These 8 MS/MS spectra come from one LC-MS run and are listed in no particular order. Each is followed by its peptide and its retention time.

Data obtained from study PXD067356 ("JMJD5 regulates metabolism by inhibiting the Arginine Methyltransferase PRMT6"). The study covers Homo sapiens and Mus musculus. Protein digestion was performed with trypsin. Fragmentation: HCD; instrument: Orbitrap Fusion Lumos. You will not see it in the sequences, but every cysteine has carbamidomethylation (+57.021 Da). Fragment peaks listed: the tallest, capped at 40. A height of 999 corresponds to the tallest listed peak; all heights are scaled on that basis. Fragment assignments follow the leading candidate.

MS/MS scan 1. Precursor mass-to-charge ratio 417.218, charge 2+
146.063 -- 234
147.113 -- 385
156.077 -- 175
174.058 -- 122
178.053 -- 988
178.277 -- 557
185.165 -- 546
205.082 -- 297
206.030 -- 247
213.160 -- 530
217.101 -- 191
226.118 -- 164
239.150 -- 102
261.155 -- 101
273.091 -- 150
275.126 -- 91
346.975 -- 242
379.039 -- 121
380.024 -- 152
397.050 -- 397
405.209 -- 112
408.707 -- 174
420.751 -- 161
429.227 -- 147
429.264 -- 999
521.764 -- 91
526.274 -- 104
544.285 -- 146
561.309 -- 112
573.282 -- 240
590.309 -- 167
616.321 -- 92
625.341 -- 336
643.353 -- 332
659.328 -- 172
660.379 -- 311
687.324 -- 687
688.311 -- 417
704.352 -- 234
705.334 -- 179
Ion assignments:
* 147.113 = y1
* 261.155 = y2
* 405.209 = y4
* 561.309 = y5
* 660.379 = y6
* 174.058 = b1
* 429.227 = b3
* 573.282 = b5
* 687.324 = b6
* 544.285 = y5-NH3
* 643.353 = y6-NH3
* 146.063 = a1
* 659.328 = a6
* 408.707 = p-NH3^2
Peptide: (ac)-MVRSGNK 99%
Retention time: 10.7 min

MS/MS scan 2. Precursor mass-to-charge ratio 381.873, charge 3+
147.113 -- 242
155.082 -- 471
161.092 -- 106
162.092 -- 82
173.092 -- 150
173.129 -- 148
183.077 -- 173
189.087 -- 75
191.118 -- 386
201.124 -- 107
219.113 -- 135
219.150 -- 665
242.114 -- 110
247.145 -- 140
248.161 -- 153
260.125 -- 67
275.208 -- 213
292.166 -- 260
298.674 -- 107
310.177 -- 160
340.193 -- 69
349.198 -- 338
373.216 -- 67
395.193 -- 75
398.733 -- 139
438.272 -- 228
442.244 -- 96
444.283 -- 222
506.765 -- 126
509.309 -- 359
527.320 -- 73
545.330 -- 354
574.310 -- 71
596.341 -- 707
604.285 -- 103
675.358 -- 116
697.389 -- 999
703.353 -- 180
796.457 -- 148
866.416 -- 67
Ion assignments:
* 147.113 = y1
* 275.208 = y2
* 438.272 = y3
* 509.309 = y4
* 596.341 = y5
* 298.674 = y5^2
* 697.389 = y6
* 349.198 = y6^2
* 796.457 = y7
* 398.733 = y7^2
* 340.193 = y6-H2O^2
* 183.077 = b2-H2O
* 173.092 = a2
* 161.092 = internal-TS-CO
* 173.129 = internal-VT-CO
* 189.087 = internal-TS
* 191.118 = internal-AF-CO
* 201.124 = internal-VT
* 219.113 = internal-AF
* 219.150 = internal-FV-CO
* 242.114 = internal-TSA-H2O
* 247.145 = internal-FV
* 260.125 = internal-TSA
* 292.166 = internal-YK
Peptide: EAFVTSAYKK 99%
Retention time: 23.1 min

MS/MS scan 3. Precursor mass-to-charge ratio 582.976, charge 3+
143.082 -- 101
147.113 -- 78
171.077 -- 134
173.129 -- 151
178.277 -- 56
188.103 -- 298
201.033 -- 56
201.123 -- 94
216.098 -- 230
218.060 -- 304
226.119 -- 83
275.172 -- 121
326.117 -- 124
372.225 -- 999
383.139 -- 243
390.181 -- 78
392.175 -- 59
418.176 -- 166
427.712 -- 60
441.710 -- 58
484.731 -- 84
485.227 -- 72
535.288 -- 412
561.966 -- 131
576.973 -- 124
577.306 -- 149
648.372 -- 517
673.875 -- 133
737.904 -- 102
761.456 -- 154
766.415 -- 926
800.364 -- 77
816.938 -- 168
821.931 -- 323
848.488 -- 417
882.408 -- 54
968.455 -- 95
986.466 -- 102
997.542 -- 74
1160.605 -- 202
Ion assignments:
* 147.113 = y1
* 275.172 = y3
* 372.225 = y4
* 535.288 = y5
* 648.372 = y6
* 761.456 = y7
* 848.488 = y8
* 673.875 = y12^2
* 737.904 = y13^2
* 766.415 = y14^2
* 816.938 = y15^2
* 216.098 = b2
* 800.364 = b7
* 986.466 = b9
* 201.123 = y2-NH3
* 392.175 = b7-NH3^2
* 882.408 = b8-NH3
* 441.710 = b8-NH3^2
* 968.455 = b9-H2O
* 484.731 = b9-H2O^2
* 485.227 = b9-NH3^2
* 188.103 = a2
* 576.973 = p-H2O^3
* 577.306 = p-NH3^3
* 226.119 = internal-PGA
Peptide: NTGQNREVSILYPGAK 99%
Retention time: 30.0 min

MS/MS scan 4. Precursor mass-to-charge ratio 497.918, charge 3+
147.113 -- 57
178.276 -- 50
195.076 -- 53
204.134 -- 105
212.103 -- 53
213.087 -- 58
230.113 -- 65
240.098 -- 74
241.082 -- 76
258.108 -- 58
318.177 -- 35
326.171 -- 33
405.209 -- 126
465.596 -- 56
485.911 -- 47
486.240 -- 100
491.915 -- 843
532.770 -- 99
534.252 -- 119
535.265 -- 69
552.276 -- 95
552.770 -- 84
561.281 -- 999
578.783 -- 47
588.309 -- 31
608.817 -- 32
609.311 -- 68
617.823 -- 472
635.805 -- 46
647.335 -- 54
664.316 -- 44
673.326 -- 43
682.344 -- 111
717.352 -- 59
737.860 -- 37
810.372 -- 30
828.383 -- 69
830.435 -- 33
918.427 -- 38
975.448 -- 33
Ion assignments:
* 147.113 = y1
* 204.134 = y2
* 318.177 = y3
* 405.209 = y4
* 534.252 = y5
* 647.335 = y6
* 532.770 = y10^2
* 561.281 = y11^2
* 617.823 = y12^2
* 682.344 = y13^2
* 258.108 = b2
* 673.326 = b13^2
* 552.276 = y11-H2O^2
* 552.770 = y11-NH3^2
* 608.817 = y12-H2O^2
* 609.311 = y12-NH3^2
* 240.098 = b2-H2O
* 241.082 = b2-NH3
* 828.383 = b8-NH3
* 535.265 = b10-H2O^2
* 578.783 = b11-H2O^2
* 635.805 = b12-H2O^2
* 664.316 = b13-H2O^2
* 230.113 = a2
* 491.915 = p-H2O^3
Peptide: QEIGSRSSLESNGK 99%
Retention time: 18.3 min

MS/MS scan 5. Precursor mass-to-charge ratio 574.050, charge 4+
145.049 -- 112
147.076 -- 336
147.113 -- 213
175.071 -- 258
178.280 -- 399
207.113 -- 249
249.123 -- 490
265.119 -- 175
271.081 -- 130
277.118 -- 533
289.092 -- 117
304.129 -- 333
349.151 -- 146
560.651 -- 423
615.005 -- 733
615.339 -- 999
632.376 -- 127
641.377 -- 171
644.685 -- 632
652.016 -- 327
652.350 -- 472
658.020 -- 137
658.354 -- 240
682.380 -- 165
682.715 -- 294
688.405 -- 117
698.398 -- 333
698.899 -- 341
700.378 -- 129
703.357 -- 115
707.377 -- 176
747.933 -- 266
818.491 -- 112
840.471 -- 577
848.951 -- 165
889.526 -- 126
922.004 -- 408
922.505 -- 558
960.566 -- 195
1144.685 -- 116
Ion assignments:
* 147.113 = y1
* 818.491 = y7
* 889.526 = y8
* 960.566 = y9
* 1144.685 = y11
* 641.377 = y12^2
* 698.398 = y13^2
* 747.933 = y14^2
* 840.471 = y16^2
* 560.651 = y16^3
* 922.004 = y17^2
* 615.005 = y17^3
* 658.020 = y18^3
* 175.071 = b2
* 632.376 = y12-H2O^2
* 304.129 = b3-H2O
* 147.076 = a2
* 249.123 = internal-FE-CO
* 277.118 = internal-FE
* 349.151 = internal-YGQ
* 615.339 = y17^3+i
* 658.354 = y18^3+i
* 698.899 = y13^2+i
* 922.505 = y17^2+i
Peptide: SSFEYGQVNHALAAAMRTLVK 99%
Retention time: 46.9 min

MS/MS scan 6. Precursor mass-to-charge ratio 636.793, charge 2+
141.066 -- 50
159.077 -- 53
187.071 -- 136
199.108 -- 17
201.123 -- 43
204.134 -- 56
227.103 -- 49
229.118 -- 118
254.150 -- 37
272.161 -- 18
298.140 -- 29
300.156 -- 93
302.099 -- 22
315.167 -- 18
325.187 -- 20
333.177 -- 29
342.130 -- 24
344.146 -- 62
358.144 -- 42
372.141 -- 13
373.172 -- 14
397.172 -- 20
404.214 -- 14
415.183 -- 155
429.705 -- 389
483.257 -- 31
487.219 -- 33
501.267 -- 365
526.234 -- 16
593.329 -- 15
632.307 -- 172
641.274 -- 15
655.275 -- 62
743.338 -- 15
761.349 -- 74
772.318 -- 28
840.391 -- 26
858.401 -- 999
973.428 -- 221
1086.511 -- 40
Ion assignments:
* 204.134 = y2
* 333.177 = y3
* 404.214 = y4
* 501.267 = y5
* 632.307 = y6
* 761.349 = y7
* 858.401 = y8
* 429.705 = y8^2
* 973.428 = y9
* 487.219 = y9^2
* 1086.511 = y10
* 187.071 = b2
* 300.156 = b3
* 415.183 = b4
* 641.274 = b6
* 772.318 = b7
* 315.167 = y3-H2O
* 483.257 = y5-H2O
* 743.338 = y7-H2O
* 840.391 = y8-H2O
* 397.172 = b4-H2O
* 159.077 = a2
* 272.161 = a3
* 199.108 = internal-PE-CO
* 201.123 = internal-DL-CO
* 227.103 = internal-PE
* 229.118 = internal-DL
* 298.140 = internal-PAE
* 342.130 = internal-DPE
* 344.146 = internal-DLD
* 358.144 = internal-PEM
* 526.234 = internal-PEMPA
* 655.275 = internal-PEMPAE
Peptide: ADLDPEMPAEGK 99%
Retention time: 28.7 min

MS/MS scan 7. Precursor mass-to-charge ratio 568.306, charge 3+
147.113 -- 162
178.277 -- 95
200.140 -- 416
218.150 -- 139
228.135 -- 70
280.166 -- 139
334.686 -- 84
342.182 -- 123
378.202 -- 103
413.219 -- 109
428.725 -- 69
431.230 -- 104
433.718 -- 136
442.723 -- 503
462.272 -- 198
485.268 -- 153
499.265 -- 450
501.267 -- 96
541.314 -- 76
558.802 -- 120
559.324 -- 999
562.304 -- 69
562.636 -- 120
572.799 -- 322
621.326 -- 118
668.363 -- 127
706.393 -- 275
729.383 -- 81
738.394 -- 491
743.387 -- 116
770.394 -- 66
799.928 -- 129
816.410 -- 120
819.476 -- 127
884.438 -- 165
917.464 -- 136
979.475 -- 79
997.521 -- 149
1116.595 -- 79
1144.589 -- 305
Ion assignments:
* 147.113 = y1
* 218.150 = y2
* 462.272 = y4
* 559.324 = y5
* 280.166 = y5^2
* 706.393 = y6
* 819.476 = y7
* 738.394 = y12^2
* 228.135 = b2
* 668.363 = b5
* 334.686 = b5^2
* 378.202 = b6^2
* 884.438 = b7
* 442.723 = b7^2
* 997.521 = b8
* 499.265 = b8^2
* 1144.589 = b9
* 572.799 = b9^2
* 621.326 = b10^2
* 743.387 = b12^2
* 729.383 = y12-H2O^2
* 433.718 = b7-H2O^2
* 770.394 = b13-NH3^2
* 200.140 = a2
* 1116.595 = a9
* 562.304 = p-H2O^3
* 562.636 = p-NH3^3
* 342.182 = internal-FPP
* 413.219 = internal-PPFA
Peptide: NLFRHSELFPPFAK 99%
Retention time: 39.8 min

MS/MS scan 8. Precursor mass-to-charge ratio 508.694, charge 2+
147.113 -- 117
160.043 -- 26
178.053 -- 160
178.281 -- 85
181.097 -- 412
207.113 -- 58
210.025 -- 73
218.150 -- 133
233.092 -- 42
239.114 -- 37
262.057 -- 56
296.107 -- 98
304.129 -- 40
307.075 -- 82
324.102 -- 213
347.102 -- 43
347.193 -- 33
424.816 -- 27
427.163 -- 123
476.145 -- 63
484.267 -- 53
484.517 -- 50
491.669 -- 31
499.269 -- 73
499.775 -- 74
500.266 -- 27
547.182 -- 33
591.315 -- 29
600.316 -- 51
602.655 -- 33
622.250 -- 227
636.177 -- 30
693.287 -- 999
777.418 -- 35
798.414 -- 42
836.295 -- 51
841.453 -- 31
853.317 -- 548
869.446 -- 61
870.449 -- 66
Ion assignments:
* 147.113 = y1
* 218.150 = y2
* 347.193 = y3
* 622.250 = y5
* 693.287 = y6
* 853.317 = y7
* 427.163 = y7^2
* 324.102 = b2
* 836.295 = y7-NH3
* 296.107 = a2
* 347.102 = internal-CAD
* 476.145 = internal-ADCE
Peptide: YCADCEAK 99%
Retention time: 7.9 min